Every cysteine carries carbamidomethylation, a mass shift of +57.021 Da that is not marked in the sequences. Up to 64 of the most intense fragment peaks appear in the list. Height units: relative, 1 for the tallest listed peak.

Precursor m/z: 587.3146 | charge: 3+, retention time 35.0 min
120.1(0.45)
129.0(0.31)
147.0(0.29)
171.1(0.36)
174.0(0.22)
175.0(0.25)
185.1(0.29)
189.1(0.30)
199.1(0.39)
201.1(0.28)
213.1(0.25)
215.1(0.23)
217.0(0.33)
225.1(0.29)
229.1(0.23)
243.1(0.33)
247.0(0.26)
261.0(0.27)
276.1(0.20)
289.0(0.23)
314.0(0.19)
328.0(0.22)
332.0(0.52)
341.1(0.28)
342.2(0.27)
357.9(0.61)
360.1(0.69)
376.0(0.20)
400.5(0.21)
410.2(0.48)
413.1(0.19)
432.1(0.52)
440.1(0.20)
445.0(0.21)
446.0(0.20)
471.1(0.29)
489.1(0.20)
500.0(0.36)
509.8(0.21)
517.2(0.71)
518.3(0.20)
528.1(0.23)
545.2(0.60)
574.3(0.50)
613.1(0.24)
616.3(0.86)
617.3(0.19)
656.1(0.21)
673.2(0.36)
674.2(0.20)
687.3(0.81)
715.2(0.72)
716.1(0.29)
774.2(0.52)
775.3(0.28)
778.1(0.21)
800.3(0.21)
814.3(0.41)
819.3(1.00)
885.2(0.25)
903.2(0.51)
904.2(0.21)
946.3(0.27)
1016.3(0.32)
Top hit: MDLVFGDPAVVVAAVEK
Reliability: 99%
Competing matches: nothing close
Molecular formula: C80H130N18O24S; Mass error: -0.4 ppm; Intensity explained: 31%; Bonds covered: 9 of 16; Protein: La-related protein Larp4B (Larp4B, Q9I7T7); Protein positions: 1420-1436; Protein's organism: Drosophila melanogaster
Peak annotations:
120.1: imm. F
129.0: y(1)-H2O
147.0: y(1)
229.1: b(2)-H2O
247.0: b(2)
276.1: y(2)
332.0: a(3)
360.1: b(3)
517.2: y(5)
518.3: y(5) M+1
616.3: y(6)
617.3: y(6) M+1
715.2: y(7)
716.1: y(7) M+1
778.1: b(7)
814.3: y(8)
946.3: b(9)

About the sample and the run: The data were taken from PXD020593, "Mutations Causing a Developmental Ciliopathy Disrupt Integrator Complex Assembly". Species listed for the study: Drosophila melanogaster and Homo sapiens. The sample: strain: S2. Proteolytic enzyme: trypsin. The spectra were recorded on Orbitrap Fusion. The fragment scans are low resolution (about ±0.5 m/z).